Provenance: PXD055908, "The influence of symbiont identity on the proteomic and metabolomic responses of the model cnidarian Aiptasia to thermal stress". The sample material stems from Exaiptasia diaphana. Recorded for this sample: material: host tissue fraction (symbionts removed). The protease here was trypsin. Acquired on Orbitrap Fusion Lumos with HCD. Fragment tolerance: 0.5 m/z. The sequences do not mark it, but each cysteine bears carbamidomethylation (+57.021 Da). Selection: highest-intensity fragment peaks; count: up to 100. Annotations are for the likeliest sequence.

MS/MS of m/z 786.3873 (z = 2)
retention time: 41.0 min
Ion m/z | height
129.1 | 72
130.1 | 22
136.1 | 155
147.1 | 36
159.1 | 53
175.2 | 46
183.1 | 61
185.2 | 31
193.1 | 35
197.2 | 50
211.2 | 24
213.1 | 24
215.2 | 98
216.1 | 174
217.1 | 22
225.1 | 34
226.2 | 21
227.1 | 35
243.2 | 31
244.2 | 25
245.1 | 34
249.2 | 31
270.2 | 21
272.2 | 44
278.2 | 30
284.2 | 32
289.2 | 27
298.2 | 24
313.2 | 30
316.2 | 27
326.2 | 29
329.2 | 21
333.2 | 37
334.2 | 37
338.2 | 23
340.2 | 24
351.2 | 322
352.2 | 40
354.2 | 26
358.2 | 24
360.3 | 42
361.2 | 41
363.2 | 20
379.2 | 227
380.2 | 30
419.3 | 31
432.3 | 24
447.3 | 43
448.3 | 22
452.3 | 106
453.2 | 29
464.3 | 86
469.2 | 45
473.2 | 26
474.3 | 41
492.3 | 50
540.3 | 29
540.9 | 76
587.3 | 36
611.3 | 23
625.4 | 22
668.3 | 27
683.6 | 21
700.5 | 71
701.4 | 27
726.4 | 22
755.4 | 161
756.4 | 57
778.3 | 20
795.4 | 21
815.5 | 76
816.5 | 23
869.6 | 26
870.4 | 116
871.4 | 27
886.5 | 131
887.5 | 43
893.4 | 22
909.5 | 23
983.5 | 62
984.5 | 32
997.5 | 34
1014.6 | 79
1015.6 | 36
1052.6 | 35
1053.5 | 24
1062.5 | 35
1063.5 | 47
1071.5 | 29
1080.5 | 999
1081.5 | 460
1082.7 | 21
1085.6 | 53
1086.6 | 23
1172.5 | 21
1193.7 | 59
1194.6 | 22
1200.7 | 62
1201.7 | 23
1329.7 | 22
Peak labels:
ion	m/z
y2 +RN	289.2
y3 +A	360.3
y4 +I	473.2
y5 +N	587.3
y6 +L	700.5
y7 +D	815.5
y8 +A	886.5
y9 +Q	1014.6
y10 +A	1085.6
y11 +D	1200.7
y12 +E	1329.7
b2 +EL	243.2
y2-NH3	272.2
y9-NH3	997.5
b2-H2O	225.1
b3-H2O	354.2
b4-H2O	469.2
b5-H2O	540.3
b6-H2O	668.3
a2	215.2
a10	1071.5
y6 M+1	701.4
y7 M+1	816.5
y8 M+1	887.5
y9 M+1	1015.6
y10 M+1	1086.6
y11 M+1	1201.7
Match: ELEDAQADLNIARN [high, 99%]
Mods: none | Molecular formula: C64H106N20O26 | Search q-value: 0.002 | From protein: Tropomyosin (A0A913X382) | Order not shown by the fragments: E1-L2, R13-N14